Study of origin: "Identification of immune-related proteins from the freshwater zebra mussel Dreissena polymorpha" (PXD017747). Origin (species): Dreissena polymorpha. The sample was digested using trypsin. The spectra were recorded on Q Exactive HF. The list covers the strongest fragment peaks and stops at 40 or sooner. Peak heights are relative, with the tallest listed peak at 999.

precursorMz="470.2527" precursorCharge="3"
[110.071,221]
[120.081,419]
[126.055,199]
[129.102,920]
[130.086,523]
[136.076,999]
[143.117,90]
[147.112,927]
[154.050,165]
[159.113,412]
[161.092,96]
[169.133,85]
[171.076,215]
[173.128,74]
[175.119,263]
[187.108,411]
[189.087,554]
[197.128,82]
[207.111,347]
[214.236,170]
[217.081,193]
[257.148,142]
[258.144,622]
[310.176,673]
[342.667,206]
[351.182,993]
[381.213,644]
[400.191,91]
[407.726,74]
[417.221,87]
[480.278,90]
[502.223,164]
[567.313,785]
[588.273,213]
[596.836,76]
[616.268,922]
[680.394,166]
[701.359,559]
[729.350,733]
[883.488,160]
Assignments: 147.112: y1, 310.176: y2, 381.213: y3, 480.278: y4, 567.313: y5, 680.394: y6, 596.836: y10++, 217.081: b2, 502.223: b4, 616.268: b5, 729.350: b6, 129.102: y1-H2O, 130.086: y1-NH3, 189.087: a2, 588.273: a5, 701.359: a6, 159.113: SV-CO internal, 187.108: SV internal, 258.144: SVA internal, 400.191: ERN internal, 136.076: Imm-Y
Proposed sequence: SEERNLLSVAYK
Certainty: secure
PTMs: none
Formula: C61H101N17O21
Calculated mass: 1407.7358 Da
Bonds covered: 9 of 11
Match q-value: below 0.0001
From protein: 14-3-3 domain-containing protein (DPMN_062437, A0A9D4C8W1)
Position in protein: 40-51
Organism: Dreissena polymorpha
Order not fixed by the main ion series: S1-E2, E3-R4